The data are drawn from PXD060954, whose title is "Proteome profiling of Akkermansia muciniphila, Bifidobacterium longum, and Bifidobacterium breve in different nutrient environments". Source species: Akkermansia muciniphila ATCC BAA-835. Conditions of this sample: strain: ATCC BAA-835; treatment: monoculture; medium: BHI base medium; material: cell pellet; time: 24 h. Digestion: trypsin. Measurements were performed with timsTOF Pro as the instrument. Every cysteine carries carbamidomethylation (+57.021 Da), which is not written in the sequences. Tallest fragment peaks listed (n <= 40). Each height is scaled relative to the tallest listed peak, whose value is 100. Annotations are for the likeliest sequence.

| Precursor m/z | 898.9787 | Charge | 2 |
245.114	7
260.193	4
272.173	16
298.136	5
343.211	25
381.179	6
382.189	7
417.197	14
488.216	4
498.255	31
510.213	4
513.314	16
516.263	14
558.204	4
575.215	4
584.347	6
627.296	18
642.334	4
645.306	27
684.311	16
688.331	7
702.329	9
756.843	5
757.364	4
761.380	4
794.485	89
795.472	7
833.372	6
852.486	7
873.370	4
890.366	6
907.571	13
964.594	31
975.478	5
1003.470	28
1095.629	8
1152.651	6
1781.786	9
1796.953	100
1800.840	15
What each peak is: y2 +PR (272.173); y3 +A (343.211); y5 +GL (513.314); y6 +A (584.347); y8 +PL (794.485); y9 +I (907.571); y10 +G (964.594); y11 +M (1095.629); y12 +G (1152.651); b4 (417.197); b5 +V (516.263); b6 +E (645.306); b7 +G (702.329); b8 +M (833.372); b10 +GI (1003.470); b3-18 (298.136); b5-18 (498.255); b6-18 (627.296); b7-18 (684.311); a10 (975.478); prec (1796.953)
Match: ESVTVEGMGIPLAGLAPR - 0.99
Modified residues: none
Chemical formula: C78H133N21O25S
Calculated mass: 1795.9502 Da
Share of listed intensity explained: 81%
Protein: Alpha/beta hydrolase (Amuc_0194, B2UM89)
Species: Akkermansia muciniphila
Neutral mass: 1795.943 Da
Order taken from the database: E1-T4, P11-L12, G14-L15, P17-R18